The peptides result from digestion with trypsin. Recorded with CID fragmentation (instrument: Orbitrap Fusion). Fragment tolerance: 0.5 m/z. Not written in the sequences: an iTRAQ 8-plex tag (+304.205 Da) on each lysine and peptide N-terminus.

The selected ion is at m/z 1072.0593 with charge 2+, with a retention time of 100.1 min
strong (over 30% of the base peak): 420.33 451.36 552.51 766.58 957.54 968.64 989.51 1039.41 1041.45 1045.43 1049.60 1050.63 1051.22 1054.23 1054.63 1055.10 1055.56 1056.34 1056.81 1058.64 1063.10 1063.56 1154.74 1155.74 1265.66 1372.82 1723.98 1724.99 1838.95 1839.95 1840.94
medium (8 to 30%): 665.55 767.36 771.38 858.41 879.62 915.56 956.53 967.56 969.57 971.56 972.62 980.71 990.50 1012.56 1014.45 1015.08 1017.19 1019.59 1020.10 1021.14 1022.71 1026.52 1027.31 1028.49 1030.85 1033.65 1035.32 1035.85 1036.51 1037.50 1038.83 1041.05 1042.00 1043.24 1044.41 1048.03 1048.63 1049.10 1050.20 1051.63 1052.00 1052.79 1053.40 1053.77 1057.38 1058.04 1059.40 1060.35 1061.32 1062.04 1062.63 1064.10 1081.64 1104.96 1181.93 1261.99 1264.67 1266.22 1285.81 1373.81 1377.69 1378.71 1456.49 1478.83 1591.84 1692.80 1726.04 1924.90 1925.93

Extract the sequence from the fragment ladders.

The uncharged mass of the precursor at m/z 1072.0593 (2+) is 2142.104 Da.

y ions, from the C-terminus, starting at water plus a proton (19.018):
y1 451.36: +432.34 = K(+304.21)
y2 552.51: +101.15 = T
y3 665.55: +113.04 = L/I
y4 766.58: +101.03 = T
y5 879.62: +113.04 = L/I
y6 980.71: +101.09 = T
y8 1154.74: +174.03 = a gap consistent with A + C, or S + S
y9 1285.81: +131.07 = M
y10 1372.82: +87.01 = S
y ion 1723.98: +351.16 = unidentified residues
Difference between MH+ and the last y ion: 419.13 = D with the terminal +304.21

b-ion series, N-terminus onward, starting at 1.007 (a proton):
b1 420.33: +419.32 = D with the terminal +304.21
b ion 771.38: +351.05 = unidentified residues
b ion 858.41: +87.03 = S
b ion 989.51: +131.10 = M
b ion 1264.67: +275.16 = a gap consistent with F + Q, or M(+15.99) + Q
b ion 1377.69: +113.02 = L/I
b ion 1478.83: +101.14 = T
b ion 1591.84: +113.01 = L/I
b ion 1692.80: +100.96 = T
From the last b ion to the whole peptide (MH+, less water): 432.30 = K(+304.21)

Putting the steps together: D[351.05 Da]SM[174.03 Da]TLTLTK. This is not a full sequence. Leu and Ile weigh the same, so both are written L.

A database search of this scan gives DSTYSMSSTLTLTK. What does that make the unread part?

STY accounts for the 351.05 gap (calc. 351.143).
SS accounts for the 174.03 gap (calc. 174.064).
Its calculated mass is 2142.134 Da, and the precursor gives 2142.104.

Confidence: firm
Peak labels:
ion	m/z
b1	420.33
prec-H2O++	1063.10
y8	1154.74
b6	989.51
y13	1723.98
y1	451.36
y13 M+1	1724.99
y10	1372.82
y8 M+1	1155.74
y4	766.58
y2	552.51
b6-H2O	971.56
y10 M+1	1373.81
b10	1377.69
y9	1285.81
y3	665.55
b5	858.41
y6	980.71
b4	771.38
b10 M+1	1378.71
b13	1692.80
b6 M+1	990.50
b12	1591.84
y5	879.62
b9	1264.67
b11	1478.83